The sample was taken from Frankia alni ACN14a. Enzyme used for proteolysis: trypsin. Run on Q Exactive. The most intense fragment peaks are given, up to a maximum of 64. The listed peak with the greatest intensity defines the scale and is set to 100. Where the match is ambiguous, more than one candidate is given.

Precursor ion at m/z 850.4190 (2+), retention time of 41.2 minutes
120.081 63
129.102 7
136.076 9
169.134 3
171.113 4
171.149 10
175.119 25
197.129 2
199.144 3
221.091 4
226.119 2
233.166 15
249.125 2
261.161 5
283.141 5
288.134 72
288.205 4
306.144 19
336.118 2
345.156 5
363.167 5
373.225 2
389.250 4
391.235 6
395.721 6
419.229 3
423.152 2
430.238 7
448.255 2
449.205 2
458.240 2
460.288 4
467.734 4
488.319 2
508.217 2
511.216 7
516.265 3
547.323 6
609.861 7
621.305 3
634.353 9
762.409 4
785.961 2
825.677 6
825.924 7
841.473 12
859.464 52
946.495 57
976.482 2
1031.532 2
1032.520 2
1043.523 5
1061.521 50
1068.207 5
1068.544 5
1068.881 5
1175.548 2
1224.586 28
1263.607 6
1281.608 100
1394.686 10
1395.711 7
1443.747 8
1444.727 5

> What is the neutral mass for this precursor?
1698.823 Da = 2 × (m/z − 1.00728).

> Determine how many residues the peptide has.
Length: 16 residues.

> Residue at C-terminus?
Residue: arginine (R).

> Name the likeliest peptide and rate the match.
- GTFIGYDSPQSSATIR (very high, 99%)

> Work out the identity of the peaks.
175.119: y_1 +R, 288.205: y_2 +I, 389.250: y_3 +T, 460.288: y_4 +A, 547.323: y_5 +S, 634.353: y_6 +S, 762.409: y_7 +Q, 859.464: y_8 +P, 430.238: y_8^2, 946.495: y_9 +S, 1061.521: y_10 +D, 1224.586: y_11 +Y, 1281.608: y_12 +G, 1394.686: y_13 +I, 306.144: b_3 +GTF, 419.229: b_4 +I, 1043.523: y_10-H2O, 1263.607: y_12-H2O, 288.134: b_3-H2O, 458.240: b_5-H2O, 621.305: b_6-H2O, 391.235: a_4, 171.113: int. IG, 221.091: int. GY, 226.119: int. PQ, 233.166: int. FI-CO, 249.125: int. TF, 261.161: int. FI, 336.118: int. GYD, 423.152: int. GYDS, 449.205: int. IGYD, 120.081: immonium F, 136.076: immonium Y